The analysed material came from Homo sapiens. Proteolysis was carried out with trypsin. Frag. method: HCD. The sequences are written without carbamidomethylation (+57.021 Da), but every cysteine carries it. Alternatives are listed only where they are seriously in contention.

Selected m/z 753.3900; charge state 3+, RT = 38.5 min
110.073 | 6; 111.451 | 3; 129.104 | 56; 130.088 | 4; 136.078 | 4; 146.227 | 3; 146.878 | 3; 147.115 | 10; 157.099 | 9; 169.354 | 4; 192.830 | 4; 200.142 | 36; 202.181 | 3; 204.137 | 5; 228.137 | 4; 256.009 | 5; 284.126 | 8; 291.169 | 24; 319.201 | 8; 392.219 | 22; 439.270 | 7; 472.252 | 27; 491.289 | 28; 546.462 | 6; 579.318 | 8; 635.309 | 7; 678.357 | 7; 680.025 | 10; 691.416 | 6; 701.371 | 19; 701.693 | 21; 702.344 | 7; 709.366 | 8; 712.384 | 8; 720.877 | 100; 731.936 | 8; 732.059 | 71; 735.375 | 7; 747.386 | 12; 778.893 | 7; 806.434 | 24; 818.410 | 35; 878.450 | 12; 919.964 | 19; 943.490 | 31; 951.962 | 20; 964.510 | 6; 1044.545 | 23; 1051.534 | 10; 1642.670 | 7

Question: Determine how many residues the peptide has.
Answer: Its length is 22 residues.

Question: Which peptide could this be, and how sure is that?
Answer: GVAKM(ox)SLDPADLTHDTTGLTAK (near certain, 99%)

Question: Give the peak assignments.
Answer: {"y1": 147.115, "y3": 319.201, "y8": 806.434, "y9": 943.490, "y9++": 472.252, "y10": 1044.545, "y11++": 579.318, "y14++": 720.877, "y17++": 878.450, "y18++": 951.962, "y20++": 1051.534, "b2": 157.099, "b3": 228.137, "b8": 818.410, "y1-NH3": 130.088, "y18-CH4SO++": 919.964, "b5-CH4SO": 439.270, "a2": 129.104, "a3": 200.142, "precursor-CH4SO+++": 732.059, "precursor-H2O+++": 747.386, "int(DPA)": 284.126, "immonium H": 110.073}